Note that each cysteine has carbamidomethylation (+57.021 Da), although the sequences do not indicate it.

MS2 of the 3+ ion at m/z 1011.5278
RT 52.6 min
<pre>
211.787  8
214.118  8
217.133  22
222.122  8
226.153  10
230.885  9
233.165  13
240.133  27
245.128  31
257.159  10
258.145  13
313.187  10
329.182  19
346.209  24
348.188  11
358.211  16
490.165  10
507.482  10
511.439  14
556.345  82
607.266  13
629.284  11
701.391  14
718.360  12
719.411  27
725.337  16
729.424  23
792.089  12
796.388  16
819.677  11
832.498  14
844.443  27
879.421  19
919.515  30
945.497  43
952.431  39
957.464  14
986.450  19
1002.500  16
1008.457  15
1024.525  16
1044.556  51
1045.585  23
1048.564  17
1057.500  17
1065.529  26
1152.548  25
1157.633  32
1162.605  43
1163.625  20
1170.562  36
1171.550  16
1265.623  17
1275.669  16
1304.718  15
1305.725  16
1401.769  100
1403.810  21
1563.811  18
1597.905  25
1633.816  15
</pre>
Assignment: EKAQGDDLEAIKTATDALNESLYPIAQK (90%)
Mods: none
Formula: C131H214N34O48
Calculated monoisotopic mass: 3031.5350 Da
Precursor mass error: +8.8 ppm
Matched intensity: 36%
Backbone bonds with an ion: 15 of 27
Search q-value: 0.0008
Protein's organism: Pseudoramibacter alactolyticus
Observed mass: 3031.562 Da
Interpreted peaks: 240.133 b_2-18; 257.159 y_2-18; 258.145 b_2; 313.187 int. IAQ; 329.182 b_3; 346.209 y_3; 556.345 y_5; 629.284 b_6; 719.411 y_6; 832.498 y_7; 879.421 b_17^2+; 919.515 y_8; 986.450 b_9; 1048.564 y_9; 1057.500 b_10; 1152.548 b_11-18; 1162.605 y_10; 1170.562 b_11; 1275.669 y_11; 1633.816 y_15

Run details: Species listed for the study: Anaerostipes caccae and Pseudoramibacter alactolyticus. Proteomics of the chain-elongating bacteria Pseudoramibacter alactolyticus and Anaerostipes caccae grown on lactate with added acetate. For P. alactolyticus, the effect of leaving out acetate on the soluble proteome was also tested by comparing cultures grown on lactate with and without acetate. Peptides were generated by digestion with trypsin. Fragmentation by HCD; spectra measured on Q Exactive.